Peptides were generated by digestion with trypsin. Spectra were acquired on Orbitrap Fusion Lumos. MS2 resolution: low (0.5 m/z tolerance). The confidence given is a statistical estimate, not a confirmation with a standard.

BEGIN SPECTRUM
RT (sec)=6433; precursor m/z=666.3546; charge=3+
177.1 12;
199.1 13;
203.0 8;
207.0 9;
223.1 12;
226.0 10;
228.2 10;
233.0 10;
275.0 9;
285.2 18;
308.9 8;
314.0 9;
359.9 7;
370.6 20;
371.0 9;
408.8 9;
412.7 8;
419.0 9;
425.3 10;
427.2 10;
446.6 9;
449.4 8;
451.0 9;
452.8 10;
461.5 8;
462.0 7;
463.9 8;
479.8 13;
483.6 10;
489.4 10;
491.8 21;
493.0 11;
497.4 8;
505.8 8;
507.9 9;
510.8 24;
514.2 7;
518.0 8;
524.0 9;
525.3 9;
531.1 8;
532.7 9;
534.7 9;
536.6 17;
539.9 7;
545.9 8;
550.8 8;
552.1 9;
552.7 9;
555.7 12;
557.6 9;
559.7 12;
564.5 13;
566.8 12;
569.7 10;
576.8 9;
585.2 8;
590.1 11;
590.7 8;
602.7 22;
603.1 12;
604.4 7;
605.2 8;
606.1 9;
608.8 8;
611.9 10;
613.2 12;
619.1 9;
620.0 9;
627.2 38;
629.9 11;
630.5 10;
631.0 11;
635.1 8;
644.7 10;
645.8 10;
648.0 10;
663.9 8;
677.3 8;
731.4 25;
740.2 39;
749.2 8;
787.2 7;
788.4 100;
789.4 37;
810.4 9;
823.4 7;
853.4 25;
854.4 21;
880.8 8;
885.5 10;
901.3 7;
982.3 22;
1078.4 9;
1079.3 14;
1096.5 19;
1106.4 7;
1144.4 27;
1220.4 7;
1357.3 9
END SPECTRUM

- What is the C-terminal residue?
  Lysine (K).

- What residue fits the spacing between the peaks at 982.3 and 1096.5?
  It works out to 114.2, which fits asparagine (N) (residue mass 114.0).

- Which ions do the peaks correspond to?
  223.1	a2
233.0	b2-H2O
275.0	y3
314.0	b6^2+
370.6	b7^2+
427.2	b8^2+
451.0	y11^2+
462.0	b5-H2O
489.4	y5
491.8	b9^2+
539.9	b10-H2O^2+
585.2	y7-H2O
603.1	y7
605.2	b11^2+
627.2	b6
731.4	y9
740.2	b7
788.4	y10
789.4	y10 iso1
853.4	b8
901.3	y11
982.3	b9
1096.5	b10
1144.4	y13

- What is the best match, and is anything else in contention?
  HLGATM(ox)IIENLGGAGGTIGAK
Estimated confidence: very high, 99%

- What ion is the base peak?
  Ion: y10. m/z: 788.4. Corresponds to the last 10 residues (GGAGGTIGAK), charge 1+.